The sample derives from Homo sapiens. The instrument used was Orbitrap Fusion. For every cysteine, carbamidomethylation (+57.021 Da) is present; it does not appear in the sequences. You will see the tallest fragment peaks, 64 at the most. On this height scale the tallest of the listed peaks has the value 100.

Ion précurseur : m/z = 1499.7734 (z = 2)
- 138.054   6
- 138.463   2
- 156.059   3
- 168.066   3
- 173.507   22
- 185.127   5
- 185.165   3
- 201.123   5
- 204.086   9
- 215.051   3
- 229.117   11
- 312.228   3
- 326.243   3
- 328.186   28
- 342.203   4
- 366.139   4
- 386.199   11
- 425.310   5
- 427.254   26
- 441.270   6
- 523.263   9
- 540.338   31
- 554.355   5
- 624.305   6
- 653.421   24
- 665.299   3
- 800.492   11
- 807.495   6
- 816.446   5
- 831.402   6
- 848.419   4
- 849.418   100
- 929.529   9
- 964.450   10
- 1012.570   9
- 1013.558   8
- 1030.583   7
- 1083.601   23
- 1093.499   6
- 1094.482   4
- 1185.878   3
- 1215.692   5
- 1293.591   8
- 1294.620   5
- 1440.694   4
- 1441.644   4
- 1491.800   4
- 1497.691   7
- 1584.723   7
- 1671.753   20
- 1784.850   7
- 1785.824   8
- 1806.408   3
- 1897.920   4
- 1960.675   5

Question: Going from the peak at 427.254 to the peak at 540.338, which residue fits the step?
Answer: With a residue mass of 113.084, leucine or isoleucine (L/I) matches the gap of 113.084.

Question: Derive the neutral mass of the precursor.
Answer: Evaluating 2 × (m/z − 1.00728) gives 2997.532 Da.

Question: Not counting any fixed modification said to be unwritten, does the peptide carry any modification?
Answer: Yes, as follows: a heavy SILAC label on R27.

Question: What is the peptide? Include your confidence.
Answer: DLVVLLFETALLSSGFSLEDPQTHSNR[+10.0083] (0.99)

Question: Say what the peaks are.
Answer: y1 (185.127), y3 (386.199), y4 (523.263), y5 (624.305), y7 (849.418), y8 (964.450), y9 (1093.499), y11 (1293.591), y13 (1497.691), y14 (1584.723), y15 (1671.753), y16 (1784.850), y17 (1897.920), b2 (229.117), b3 (328.186), b4 (427.254), b5 (540.338), b6 (653.421), b7 (800.492), b8 (929.529), b9 (1030.583), y7-H2O (831.402), b9-H2O (1012.570), b10-H2O (1083.601), a2 (201.123), int. LVV (312.228), int. VLL (326.243), int. LVVL (425.310), int. PQTHSN (665.299), b9-H2O iso1 (1013.558)

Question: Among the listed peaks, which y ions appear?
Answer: y1, y3, y4, y5, y7, y8, y9, y11, y13, y14, y15, y16 and y17.

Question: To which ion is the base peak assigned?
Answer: m/z 849.418 is due to y7, that is, the last 7 residues (PQTHSNR), charge 1+.

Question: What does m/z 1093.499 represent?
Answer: What appears at m/z 1093.499 is y9, namely the last 9 residues (EDPQTHSNR), charge 1+.

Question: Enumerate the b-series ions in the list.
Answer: b2, b3, b4, b5, b6, b7, b8 and b9.